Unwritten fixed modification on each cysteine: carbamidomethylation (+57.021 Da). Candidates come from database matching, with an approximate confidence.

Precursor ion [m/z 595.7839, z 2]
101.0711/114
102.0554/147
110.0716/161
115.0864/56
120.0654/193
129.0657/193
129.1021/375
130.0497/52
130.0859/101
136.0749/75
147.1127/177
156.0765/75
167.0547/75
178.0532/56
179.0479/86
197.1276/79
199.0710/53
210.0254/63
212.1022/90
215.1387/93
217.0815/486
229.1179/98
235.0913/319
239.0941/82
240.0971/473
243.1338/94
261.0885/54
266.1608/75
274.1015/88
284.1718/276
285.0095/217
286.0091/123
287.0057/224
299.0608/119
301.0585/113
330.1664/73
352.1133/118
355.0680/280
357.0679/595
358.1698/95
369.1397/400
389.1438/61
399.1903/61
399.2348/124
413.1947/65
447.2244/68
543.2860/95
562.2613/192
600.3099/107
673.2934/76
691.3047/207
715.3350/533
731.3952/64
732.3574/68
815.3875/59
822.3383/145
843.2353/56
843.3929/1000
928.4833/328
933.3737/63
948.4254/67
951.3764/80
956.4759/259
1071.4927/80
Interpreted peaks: 120.0654 y1 | 235.0913 y2 | 399.2348 b3 | 543.2860 b5 | 600.3099 b6 | 715.3350 b7 | 358.1698 b7^2 | 843.3929 b8 | 956.4759 b9 | 1071.4927 b10 | 102.0554 y1-H2O | 217.0815 y2-H2O | 330.1664 y3-H2O | 413.1947 b8-H2O^2 | 928.4833 a9 | 274.1015 internal EGS | 101.0711 imm Q
Best candidate: RIEGSGDQIDT
Confidence: confident
Formula: C47H79N15O21; Calculated monoisotopic mass: 1189.5575 Da; Error: -3.6 ppm; Explained intensity: 39%; Bonds covered: 7 of 10; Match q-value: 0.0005; Protein: Dynamin-1 (DNM1, Q05193); Precursor neutral mass: 1189.553 Da; Termini: one end was not made by the enzyme

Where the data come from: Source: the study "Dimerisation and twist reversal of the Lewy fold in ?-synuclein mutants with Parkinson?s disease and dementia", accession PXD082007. The biological source of the sample is Homo sapiens. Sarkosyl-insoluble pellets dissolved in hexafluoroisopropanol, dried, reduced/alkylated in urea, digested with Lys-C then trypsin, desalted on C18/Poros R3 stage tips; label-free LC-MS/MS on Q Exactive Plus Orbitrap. Sample conditions: material: brain; extract: sarkosyl-insoluble fraction; method: label-free LC-MS/MS, Q Exactive Plus. The proteins underwent trypsin digestion. MS/MS fragmentation: HCD.